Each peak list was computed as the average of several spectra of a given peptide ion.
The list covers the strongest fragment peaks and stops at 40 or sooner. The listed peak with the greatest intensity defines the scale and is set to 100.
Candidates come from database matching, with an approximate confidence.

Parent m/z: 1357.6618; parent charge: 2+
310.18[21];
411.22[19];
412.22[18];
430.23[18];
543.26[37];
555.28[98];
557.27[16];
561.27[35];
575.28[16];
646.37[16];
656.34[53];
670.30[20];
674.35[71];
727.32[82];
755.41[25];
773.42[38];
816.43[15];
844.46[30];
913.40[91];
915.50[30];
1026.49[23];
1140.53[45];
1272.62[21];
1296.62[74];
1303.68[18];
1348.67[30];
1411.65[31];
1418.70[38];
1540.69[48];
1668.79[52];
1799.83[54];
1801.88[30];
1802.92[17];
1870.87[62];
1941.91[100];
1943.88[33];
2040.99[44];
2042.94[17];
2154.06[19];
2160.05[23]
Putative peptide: AVTGTMLVAAMKEDGVNIWGDGSTYK
ID confidence: 99%
Other candidates: -
Modified residues: none; Monoisotopic mass: 2713.3091 Da; Matched intensity: 91%; Bonds covered: 19 of 25; Protein: Argininosuccinate synthase (argG, P0A6E4); Organism: Escherichia coli
Peak assignments:
310.18 → y2
411.22 → y3
412.22 → b5-H2O
430.23 → b5
543.26 → b6-H2O
555.28 → y5
561.27 → b6
646.37 → a7
656.34 → b7-H2O
670.30 → y6
674.35 → b7
727.32 → y7
755.41 → b8-H2O
773.42 → b8
844.46 → b9
913.40 → y8
915.50 → b10
1026.49 → y9
1140.53 → y10
1272.62 → y24++
1296.62 → y12
1303.68 → b13
1348.67 → prec-H2O++
1411.65 → y13
1418.70 → b14
1540.69 → y14
1668.79 → y15
1799.83 → y16
1870.87 → y17
1941.91 → y18
2040.99 → y19
2154.06 → y20
2160.05 → b21

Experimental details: Origin (species): Escherichia coli. Ions fragmented via HCD.